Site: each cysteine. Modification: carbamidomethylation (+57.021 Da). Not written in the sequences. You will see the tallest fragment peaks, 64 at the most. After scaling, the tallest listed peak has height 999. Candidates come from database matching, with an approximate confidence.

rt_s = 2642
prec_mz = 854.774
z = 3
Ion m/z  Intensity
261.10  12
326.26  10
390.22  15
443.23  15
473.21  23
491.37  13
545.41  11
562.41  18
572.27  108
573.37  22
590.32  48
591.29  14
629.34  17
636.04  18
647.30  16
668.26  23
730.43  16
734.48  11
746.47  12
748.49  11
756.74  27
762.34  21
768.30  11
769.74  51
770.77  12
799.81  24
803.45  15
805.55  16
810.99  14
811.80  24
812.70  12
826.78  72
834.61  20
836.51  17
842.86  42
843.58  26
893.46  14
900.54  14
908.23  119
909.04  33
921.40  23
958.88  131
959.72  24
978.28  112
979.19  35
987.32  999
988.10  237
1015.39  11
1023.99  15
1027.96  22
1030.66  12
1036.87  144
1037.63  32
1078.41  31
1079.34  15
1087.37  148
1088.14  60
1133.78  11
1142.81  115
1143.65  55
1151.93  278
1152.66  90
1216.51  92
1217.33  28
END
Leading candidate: FIETVGTYNPVAKPAEVKIDEEL
Probability: 99%
Modifications: none
Elemental formula: C117H184N26O38
Monoisotopic mass: 2561.3265 Da
Bonds covered: 7 of 22
Protein: Small ribosomal subunit protein bS16 (rpsP, P21474)
Species: Bacillus subtilis
Specificity: one end was not made by the enzyme
Fragment matches: 473.21 = b4-H2O | 572.27 = b5-H2O or y10(2+) | 590.32 = b5 | 591.29 = b5 M+1 | 769.74 = y14(2+) | 826.78 = y15(2+) | 908.23 = y16(2+) | 958.88 = y17(2+) | 978.28 = y18-H2O(2+) | 987.32 = y18(2+) | 1036.87 = y19(2+) | 1087.37 = y20(2+) or b20(2+) | 1151.93 = y21(2+) or b21(2+) | 1216.51 = b22(2+)

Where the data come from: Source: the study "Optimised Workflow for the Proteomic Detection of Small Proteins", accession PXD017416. Sampled organism(s): Bacillus subtilis subsp. subtilis str. 168. The sample: strain: 168 trp+; material: cells (intracellular proteins); extract: Arg-C digest; method: LTQ Orbitrap Elite, CID. Fragmentation mode: CID. Fragment tolerance: 0.5 m/z.